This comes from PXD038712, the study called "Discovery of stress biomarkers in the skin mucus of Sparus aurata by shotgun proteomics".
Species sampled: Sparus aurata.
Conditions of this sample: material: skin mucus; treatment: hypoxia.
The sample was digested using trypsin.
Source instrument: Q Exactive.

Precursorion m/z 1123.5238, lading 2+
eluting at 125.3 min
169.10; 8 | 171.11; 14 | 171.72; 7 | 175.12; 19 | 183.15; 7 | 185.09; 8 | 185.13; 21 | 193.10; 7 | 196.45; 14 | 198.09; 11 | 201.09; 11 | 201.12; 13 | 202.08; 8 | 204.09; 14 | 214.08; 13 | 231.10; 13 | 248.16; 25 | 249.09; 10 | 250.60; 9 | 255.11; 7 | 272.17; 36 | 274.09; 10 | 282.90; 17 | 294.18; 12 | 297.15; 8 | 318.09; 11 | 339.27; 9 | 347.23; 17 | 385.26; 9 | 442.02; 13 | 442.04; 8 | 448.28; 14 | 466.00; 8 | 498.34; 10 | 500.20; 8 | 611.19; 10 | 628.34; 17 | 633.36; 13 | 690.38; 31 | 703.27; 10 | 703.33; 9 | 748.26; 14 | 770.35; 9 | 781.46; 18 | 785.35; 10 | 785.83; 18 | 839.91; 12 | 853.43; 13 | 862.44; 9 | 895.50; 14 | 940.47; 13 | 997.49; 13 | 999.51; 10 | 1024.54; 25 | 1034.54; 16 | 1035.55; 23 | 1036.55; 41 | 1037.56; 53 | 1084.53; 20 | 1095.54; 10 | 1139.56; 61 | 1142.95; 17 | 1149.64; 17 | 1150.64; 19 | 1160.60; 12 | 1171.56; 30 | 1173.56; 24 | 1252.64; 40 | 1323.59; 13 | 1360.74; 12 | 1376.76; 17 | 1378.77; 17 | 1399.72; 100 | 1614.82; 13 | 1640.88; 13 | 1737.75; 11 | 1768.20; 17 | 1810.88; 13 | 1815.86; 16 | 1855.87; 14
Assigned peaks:
175.12	y1+ +R
272.17	y2+ +P
385.26	y3+ +L
498.34	y4+ +L
781.46	y7+ +GPE
895.50	y8+ +N
1024.54	y9+ +E
1139.56	y10+ +D
1252.64	y11+ +I
1399.72	y12+ +F
1815.86	y16+
201.09	b2+ +AE
748.26	b7+
500.20	b5-H2O+
318.09	int(SDD)
Suggested sequence: AETESDDVFIDENGPELLPR (confidence 0.99)
Mods: none; Elemental formula: C96H148N24O38; Share of listed intensity explained: 29%; Backbone bonds with an ion: 13 of 19; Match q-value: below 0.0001; Source protein: GCN1 activator of EIF2AK4 (GCN1, A0A671VTA2); Protein positions: 1007-1026; Protein's organism: Sparus aurata